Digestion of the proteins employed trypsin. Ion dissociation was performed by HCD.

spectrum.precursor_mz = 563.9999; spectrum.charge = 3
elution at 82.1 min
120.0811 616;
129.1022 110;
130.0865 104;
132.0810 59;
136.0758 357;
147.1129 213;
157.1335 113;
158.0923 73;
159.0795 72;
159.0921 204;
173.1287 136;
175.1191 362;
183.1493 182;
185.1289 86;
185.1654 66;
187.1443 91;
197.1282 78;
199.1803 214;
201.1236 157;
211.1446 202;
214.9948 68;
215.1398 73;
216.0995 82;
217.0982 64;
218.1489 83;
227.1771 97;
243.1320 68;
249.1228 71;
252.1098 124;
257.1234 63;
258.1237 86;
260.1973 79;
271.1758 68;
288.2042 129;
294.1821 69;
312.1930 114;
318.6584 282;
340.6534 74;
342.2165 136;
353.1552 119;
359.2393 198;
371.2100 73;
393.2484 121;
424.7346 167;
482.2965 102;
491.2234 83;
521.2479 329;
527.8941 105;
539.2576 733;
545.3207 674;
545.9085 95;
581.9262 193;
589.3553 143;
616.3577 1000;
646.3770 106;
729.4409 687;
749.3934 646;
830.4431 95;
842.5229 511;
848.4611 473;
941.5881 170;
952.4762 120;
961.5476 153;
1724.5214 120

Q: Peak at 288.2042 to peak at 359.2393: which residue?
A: The gap is 71.0351, which matches alanine (A), residue mass 71.0371.

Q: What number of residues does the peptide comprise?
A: Its length is 15 residues.

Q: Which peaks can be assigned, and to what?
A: 175.12 -> y1 | 288.20 -> y2 | 359.24 -> y3 | 545.32 -> y4 | 616.36 -> y5 | 729.44 -> y6 | 842.52 -> y7 | 941.59 -> y8 | 252.11 -> b2 | 353.16 -> b3 | 539.26 -> b5 | 318.66 -> b6 2+ | 749.39 -> b7 | 848.46 -> b8 | 424.73 -> b8 2+ | 961.55 -> b9 | 158.09 -> y1-NH3 | 271.18 -> y2-NH3 | 342.22 -> y3-NH3 | 521.25 -> b5-H2O | 830.44 -> b8-H2O | 157.13 -> int. LA-CO | 183.15 -> int. PL-CO | 185.13 -> int. LA | 197.13 -> int. VP | 199.18 -> int. LL-CO | 211.14 -> int. PL | 216.10 -> int. NT | 227.18 -> int. LL | 258.12 -> int. AW | 371.21 -> int. LAW | 159.09 -> immonium W

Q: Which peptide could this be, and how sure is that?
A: HNTSVPLVLLAWALR
ID confidence: 0.99
Competing matches: none found

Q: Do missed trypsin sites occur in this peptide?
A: Count: 0.